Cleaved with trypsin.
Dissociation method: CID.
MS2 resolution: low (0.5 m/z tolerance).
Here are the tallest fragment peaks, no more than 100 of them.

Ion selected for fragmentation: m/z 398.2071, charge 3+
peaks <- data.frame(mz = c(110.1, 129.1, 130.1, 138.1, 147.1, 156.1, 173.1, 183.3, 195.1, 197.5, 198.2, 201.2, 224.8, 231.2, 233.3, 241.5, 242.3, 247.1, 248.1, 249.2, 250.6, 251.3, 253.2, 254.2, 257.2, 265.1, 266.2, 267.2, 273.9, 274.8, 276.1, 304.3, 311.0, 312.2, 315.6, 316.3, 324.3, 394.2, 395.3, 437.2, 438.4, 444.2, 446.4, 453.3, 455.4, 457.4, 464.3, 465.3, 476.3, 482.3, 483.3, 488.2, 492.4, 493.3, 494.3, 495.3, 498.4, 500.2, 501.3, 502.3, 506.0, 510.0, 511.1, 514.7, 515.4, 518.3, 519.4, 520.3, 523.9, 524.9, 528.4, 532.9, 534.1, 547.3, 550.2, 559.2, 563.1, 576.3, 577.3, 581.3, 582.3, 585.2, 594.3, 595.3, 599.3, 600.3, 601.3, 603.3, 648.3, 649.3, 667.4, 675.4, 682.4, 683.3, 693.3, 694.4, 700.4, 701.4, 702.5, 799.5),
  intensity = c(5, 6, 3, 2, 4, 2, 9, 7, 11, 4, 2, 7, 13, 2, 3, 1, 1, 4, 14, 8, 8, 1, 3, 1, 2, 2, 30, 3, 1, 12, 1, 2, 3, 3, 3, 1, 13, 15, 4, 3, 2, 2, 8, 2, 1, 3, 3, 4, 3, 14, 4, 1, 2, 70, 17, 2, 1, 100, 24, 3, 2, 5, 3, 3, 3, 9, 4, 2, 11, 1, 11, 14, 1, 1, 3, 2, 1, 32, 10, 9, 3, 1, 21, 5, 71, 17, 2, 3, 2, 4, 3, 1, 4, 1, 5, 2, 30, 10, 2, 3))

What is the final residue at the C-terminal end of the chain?
That is lysine (K).

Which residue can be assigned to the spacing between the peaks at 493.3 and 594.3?
Difference 101.0, in line with threonine (T) (residue mass 101.0).

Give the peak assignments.
147.1 y1; 500.2 y4; 250.6 y4²⁺; 599.3 y5; 700.4 y6; 799.5 y7; 464.3 y8²⁺; 528.4 y10²⁺; 195.1 b2; 266.2 b3; 394.2 b4; 493.3 b5; 247.1 b5²⁺; 594.3 b6; 693.3 b7; 523.9 b10²⁺; 129.1 y1-H2O; 482.3 y4-H2O; 581.3 y5-H2O; 248.1 b3-H2O; 576.3 b6-H2O; 446.4 b9-H2O²⁺; 395.3 b4 13C; 483.3 y4-H2O 13C; 494.3 b5 13C; 501.3 y4 13C; 577.3 b6-H2O 13C; 595.3 b6 13C; 600.3 y5 13C; 694.4 b7 13C; 701.4 y6 13C

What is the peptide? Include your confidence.
HGAQVTVTDHK [confident, 99%]

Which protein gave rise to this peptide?
UDP-N-acetylmuramoylalanine--D-glutamate ligase (murD, Q6MIF8, Bdellovibrio bacteriovorus), residues 32 to 42.

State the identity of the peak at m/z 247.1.
m/z 247.1 = b5²⁺; the first 5 residues (HGAQV), charge 2+.

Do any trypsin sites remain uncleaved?
None.

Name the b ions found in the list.
b2, b3, b4, b5, b6, b7 and b10.